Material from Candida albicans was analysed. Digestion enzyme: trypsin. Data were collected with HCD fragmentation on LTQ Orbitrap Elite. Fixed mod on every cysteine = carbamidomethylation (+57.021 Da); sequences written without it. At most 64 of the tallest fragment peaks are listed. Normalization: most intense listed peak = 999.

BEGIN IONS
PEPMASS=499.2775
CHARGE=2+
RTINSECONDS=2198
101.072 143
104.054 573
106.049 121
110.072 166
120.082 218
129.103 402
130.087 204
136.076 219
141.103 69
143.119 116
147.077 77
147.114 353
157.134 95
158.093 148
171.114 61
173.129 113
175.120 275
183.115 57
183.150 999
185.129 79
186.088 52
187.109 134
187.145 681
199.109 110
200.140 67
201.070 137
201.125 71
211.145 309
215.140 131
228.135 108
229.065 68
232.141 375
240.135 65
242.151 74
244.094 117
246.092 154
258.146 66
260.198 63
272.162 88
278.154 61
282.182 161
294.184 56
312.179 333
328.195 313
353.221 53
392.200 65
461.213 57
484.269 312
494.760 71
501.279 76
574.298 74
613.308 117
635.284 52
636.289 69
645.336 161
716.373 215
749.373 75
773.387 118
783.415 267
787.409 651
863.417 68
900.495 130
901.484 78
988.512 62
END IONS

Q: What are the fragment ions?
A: 175.120 is y1; 232.141 is y2; 461.213 is y4; 574.298 is y5; 645.336 is y6; 716.373 is y7; 787.409 is y8; 900.495 is y9; 211.145 is b2; 282.182 is b3; 353.221 is b4; 158.093 is y1-17; 183.150 is a2

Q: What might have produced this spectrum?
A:
  PIAAAINDGR	90%
  TIGISVDHR	5%
More than one sequence is compatible with the scan.

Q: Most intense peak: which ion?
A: The ion at m/z 183.150 is a2, corresponding to the first 2 residues (PI), charge 1+, minus CO.

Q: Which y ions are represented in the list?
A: y1, y2, y4, y5, y6, y7, y8 and y9.